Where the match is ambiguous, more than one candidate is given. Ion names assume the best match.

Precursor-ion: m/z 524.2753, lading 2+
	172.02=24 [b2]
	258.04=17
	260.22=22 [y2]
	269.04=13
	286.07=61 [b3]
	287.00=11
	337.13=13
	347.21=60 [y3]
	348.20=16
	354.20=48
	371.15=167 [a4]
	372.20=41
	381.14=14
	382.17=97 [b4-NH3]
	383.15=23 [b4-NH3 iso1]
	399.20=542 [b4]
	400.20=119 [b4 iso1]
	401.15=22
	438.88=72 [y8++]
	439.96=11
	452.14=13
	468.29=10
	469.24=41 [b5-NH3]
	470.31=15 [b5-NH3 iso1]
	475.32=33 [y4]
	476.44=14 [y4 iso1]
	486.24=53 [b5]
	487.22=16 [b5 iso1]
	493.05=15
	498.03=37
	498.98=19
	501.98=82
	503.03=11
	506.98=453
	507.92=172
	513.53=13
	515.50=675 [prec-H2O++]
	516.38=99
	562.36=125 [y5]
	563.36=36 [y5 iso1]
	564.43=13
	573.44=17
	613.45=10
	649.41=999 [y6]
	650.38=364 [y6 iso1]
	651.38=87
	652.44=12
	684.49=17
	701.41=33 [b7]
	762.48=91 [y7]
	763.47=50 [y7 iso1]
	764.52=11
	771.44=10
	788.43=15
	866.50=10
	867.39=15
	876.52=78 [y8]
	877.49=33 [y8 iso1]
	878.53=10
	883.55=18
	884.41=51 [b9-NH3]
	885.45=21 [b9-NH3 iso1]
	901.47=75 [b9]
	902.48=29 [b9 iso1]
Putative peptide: GNNISSQSIK
Assignment confidence: confident, 99%
Molecular formula: C42H74N14O17; Calculated monoisotopic mass: 1046.5356 Da; Intensity explained: 74%; Bond coverage: 8 of 9

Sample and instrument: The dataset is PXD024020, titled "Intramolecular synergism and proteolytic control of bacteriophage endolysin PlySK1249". Species listed for the study: Streptococcus agalactiae FSL S3-026 and Streptococcus dysgalactiae subsp. equisimilis SK1249. Digest: trypsin. MS2 resolution: low (0.5 m/z tolerance).